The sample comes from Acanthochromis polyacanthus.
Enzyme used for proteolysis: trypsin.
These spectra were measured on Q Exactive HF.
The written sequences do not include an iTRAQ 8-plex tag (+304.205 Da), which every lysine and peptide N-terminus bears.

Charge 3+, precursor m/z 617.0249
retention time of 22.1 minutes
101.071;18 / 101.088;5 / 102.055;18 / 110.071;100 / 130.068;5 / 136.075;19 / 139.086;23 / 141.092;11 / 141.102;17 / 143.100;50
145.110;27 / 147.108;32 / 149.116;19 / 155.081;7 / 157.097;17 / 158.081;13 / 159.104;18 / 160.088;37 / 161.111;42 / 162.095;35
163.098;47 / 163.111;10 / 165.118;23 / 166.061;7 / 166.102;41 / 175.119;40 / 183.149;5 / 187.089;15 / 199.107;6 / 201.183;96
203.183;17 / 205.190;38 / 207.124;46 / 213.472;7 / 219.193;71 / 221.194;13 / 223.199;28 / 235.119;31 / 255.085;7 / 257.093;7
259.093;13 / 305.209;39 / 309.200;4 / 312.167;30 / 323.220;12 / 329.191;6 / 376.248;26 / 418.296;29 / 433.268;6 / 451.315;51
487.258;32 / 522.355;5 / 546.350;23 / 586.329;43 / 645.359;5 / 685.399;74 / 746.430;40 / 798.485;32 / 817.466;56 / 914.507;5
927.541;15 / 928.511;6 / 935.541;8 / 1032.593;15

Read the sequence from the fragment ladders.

With m/z 617.0249 and charge 3+, the precursor has a neutral mass of 1848.053 Da.

y ladder (C-terminus first), start = water + proton (19.018):
y1 175.119: +156.101 = R
y3 329.191: +154.072 = a mass that would fit G + P
y5 487.258: +158.067 = a mass that would fit A + S, or G + T
y6 586.329: +99.071 = V
y7 685.399: +99.070 = V
y8 798.485: +113.086 = L/I
y9 935.541: +137.056 = H
y10 1032.593: +97.052 = P
Subtract the last y ion from the whole peptide (MH+): 816.47 = an unassigned stretch

The b ions, taken from the N-terminus, build up from a proton (1.007):
b1 418.296: +417.289 = L/I with the terminal +304.21
b2 546.350: +128.054 = Q
b4 746.430: +200.080 = a mass that would fit A + E, or C + P
b5 817.466: +71.036 = A
b6 914.507: +97.041 = P

That gives LQ[gap 200.080]APHLVV[gap 158.067][gap 154.072]R; these steps do not settle the rest. Any L could be I.

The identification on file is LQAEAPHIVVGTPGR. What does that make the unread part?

- AE: calculated 200.080, observed 200.080
- GT: calculated 158.069, observed 158.067
- PG: calculated 154.074, observed 154.072
Its calculated mass is 1848.052 Da, and the precursor gives 1848.053.

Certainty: almost certain
Labelled peaks: 175.119 -> y1 | 329.191 -> y3 | 487.258 -> y5 | 586.329 -> y6 | 685.399 -> y7 | 798.485 -> y8 | 935.541 -> y9 | 1032.593 -> y10 | 418.296 -> b1 | 546.350 -> b2 | 746.430 -> b4 | 817.466 -> b5 | 914.507 -> b6 | 312.167 -> y3-NH3 | 101.071 -> immonium Q | 102.055 -> immonium E | 110.071 -> immonium H